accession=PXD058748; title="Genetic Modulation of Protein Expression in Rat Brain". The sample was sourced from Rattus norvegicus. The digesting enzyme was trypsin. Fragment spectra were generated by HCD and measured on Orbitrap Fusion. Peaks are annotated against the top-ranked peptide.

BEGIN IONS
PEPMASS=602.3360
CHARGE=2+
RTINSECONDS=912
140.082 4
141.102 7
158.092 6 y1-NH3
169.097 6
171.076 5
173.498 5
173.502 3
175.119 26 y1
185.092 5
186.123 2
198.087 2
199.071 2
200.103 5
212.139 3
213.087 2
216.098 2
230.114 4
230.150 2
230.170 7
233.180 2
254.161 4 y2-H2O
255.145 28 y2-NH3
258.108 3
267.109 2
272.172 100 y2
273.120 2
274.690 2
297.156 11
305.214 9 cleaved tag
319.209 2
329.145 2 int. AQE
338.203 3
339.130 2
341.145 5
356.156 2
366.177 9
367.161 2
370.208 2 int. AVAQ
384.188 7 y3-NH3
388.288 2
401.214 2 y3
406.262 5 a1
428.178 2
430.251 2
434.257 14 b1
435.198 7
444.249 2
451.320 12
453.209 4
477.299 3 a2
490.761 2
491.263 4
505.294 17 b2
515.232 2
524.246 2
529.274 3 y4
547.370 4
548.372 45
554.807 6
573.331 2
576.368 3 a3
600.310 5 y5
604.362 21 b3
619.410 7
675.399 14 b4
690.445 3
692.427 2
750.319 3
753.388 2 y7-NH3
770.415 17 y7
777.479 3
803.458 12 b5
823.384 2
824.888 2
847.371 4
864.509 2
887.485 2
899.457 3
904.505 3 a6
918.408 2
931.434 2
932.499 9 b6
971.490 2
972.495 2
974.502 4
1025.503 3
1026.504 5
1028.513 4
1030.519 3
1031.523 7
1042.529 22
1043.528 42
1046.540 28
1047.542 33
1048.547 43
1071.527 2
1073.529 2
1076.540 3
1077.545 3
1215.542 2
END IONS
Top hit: (tmtpro)-EAVAQEPR
Confidence in the match: very strong, 99%
PTMs: a TMTpro tag on the N-terminus | Chemical formula: C45[13C]7H87N13[15N]2O17 | Theoretical neutral mass: 1202.6580 Da | Matched intensity: 41% | Backbone bonds with an ion: 7 of 7 | Protein's organism: Rattus norvegicus | Observed mass: 1202.657 Da
Apparently also in the isolation window: (tmtpro)-REPAEAPGGGTGMDR, charge 3, m/z 602.30; its peaks: y8 750.32, y9 847.37, b5 887.49, y10 918.41, y13 1215.54